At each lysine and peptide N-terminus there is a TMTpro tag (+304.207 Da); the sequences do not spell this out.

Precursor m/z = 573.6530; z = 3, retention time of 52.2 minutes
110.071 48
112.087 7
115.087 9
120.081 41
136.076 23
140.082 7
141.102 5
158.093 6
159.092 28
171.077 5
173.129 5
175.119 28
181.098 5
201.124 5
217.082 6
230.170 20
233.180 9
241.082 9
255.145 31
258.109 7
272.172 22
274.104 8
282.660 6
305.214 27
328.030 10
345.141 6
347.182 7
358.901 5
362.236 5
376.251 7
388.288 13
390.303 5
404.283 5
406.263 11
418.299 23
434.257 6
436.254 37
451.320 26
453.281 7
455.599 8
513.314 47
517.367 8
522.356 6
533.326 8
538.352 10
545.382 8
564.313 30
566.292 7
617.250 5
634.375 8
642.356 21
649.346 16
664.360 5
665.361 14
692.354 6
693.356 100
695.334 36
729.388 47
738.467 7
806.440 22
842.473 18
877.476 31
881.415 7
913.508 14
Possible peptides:
1. MQELALSEGALPR [99%]
Calculated monoisotopic mass: 1717.9357 Da; Mass error: +0.8 ppm; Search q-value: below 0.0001; From protein: DnaJ homolog subfamily C member 13 (DNAJC13, O75165); Position in protein: 600-612; Organism: Homo sapiens
Peaks accounted for: [(175.119, "y1"), (272.172, "y2"), (513.314, "y5"), (642.356, "y6"), (729.388, "y7"), (842.473, "y8"), (913.508, "y9"), (436.254, "b1"), (564.313, "b2"), (693.356, "b3"), (806.440, "b4"), (877.476, "b5"), (158.093, "y1-NH3"), (255.145, "y2-NH3"), (665.361, "a3"), (173.129, "internal LS-CO"), (201.124, "internal LS"), (217.082, "internal SE"), (258.109, "internal QE"), (274.104, "internal SEG"), (345.141, "internal SEGA"), (112.087, "immonium R-NH3"), (305.214, "tag ion")]

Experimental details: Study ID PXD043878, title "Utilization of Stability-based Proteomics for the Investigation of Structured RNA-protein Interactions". Organism of origin: Homo sapiens. Sample conditions: strain: LNCaP; material: nuclear lysate. Proteolysis was carried out with trypsin. Measured on Orbitrap Exploris 480 (HCD).